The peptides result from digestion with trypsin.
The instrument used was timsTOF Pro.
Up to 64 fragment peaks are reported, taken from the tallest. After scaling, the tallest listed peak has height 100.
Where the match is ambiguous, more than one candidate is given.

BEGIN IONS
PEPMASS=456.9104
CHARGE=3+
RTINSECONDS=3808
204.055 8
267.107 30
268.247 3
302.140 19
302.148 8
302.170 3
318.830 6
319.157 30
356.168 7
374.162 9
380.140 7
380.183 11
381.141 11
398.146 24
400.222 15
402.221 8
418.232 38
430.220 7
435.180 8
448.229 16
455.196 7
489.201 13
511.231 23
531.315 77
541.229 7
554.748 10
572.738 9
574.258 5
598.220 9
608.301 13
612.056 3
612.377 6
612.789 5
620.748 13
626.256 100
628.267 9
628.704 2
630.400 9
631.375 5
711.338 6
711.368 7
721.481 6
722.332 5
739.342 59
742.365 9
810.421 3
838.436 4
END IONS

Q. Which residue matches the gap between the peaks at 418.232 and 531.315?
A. They sit 113.083 apart, and that matches leucine or isoleucine (L/I) (residue mass 113.084).

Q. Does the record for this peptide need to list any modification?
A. No, none to report.

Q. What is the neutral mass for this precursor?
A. Evaluating 3 × (m/z − 1.00728) gives 1367.709 Da.

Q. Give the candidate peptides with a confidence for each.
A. HEMLDIVIVDGK
How sure: near certain, 98%
Other possibilities: none in contention

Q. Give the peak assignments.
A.
b2	267.107
y3	319.157
b3-H2O	380.140
b3	398.146
y4-H2O	400.222
y4	418.232
internal-EMLD	489.201
b4	511.231
y5	531.315
y6-H2O	612.377
b5	626.256
b6	739.342

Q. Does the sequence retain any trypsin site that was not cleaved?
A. Zero missed sites.

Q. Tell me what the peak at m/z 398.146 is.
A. That's b3 at m/z 398.146, in other words the first 3 residues (HEM), charge 1+.

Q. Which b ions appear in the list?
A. b2, b3, b4, b5 and b6.

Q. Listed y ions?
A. y3, y4 and y5.